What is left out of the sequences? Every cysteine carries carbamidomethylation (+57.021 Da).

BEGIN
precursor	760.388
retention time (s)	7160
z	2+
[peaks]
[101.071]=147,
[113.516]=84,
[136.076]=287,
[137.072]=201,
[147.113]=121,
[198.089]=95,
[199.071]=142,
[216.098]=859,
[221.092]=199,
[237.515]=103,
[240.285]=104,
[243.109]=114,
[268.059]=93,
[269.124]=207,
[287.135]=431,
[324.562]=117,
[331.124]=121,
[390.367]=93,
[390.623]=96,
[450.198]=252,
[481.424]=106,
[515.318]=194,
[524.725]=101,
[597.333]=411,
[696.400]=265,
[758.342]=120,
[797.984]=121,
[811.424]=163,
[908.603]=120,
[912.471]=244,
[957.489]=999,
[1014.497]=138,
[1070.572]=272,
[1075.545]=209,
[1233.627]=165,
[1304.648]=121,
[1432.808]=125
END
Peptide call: NTAYLPDETPASLK
Confidence in the match: good
PTMs: none | Monoisotopic mass: 1518.7566 Da | Explained intensity: 54% | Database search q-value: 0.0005 | Precursor neutral mass: 1518.761 Da | Specificity: one end was not made by the enzyme | Order not fixed by the main ion series: N1-T2, P6-T9, P10-L13
Peak assignments: 136.08 [imm Y]; 147.11 [y1]; 198.09 [b2-H2O]; 199.07 [b2-NH3]; 216.10 [b2]; 269.12 [b3-H2O]; 287.14 [b3]; 450.20 [b4]; 515.32 [y5]; 758.34 [b7-NH3]; 957.49 [y9]; 1070.57 [y10]; 1233.63 [y11]

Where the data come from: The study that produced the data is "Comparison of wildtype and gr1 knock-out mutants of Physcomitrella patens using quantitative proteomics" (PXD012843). Organism(s): Physcomitrium patens. Conditions of this sample: material: protonema; treatment: high light; time: 1 h; mixed genotypes: wild type background (plastid roGFP2 sensor line) and gr1 knockout. The proteins underwent trypsin digestion. Data were collected with HCD fragmentation on Q Exactive.